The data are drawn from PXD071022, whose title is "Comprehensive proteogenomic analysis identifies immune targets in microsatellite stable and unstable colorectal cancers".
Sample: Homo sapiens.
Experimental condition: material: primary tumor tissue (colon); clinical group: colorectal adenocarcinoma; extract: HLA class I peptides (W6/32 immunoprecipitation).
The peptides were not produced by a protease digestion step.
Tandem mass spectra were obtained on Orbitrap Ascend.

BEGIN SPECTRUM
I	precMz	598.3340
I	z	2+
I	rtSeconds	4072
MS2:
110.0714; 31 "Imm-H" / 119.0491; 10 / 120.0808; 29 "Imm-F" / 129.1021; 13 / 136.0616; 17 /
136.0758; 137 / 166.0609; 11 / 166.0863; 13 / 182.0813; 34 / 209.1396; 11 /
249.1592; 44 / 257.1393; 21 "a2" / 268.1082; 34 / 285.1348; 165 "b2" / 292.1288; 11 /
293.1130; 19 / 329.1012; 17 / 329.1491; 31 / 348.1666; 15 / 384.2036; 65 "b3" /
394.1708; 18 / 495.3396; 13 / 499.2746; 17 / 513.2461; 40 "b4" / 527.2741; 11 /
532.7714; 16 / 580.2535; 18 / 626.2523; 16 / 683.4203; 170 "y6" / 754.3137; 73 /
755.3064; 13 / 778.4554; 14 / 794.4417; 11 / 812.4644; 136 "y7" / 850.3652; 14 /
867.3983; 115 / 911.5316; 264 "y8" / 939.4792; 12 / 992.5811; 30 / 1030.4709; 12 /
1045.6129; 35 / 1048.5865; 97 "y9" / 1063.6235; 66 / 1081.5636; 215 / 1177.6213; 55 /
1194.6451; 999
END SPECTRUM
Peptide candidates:
#1 FHVEPGLQRL (0.90)
Molecular formula: C55H86N16O14
Theoretical neutral mass: 1194.6509 Da
Precursor error: +2.1 ppm
Share of listed intensity explained: 32%
Bond coverage: 4 of 9
Protein: E3 ubiquitin-protein ligase UHRF1 (UHRF1, Q96T88)
Position in protein: 36-45
Organism: Homo sapiens
Stretches of unproven order: P5-L10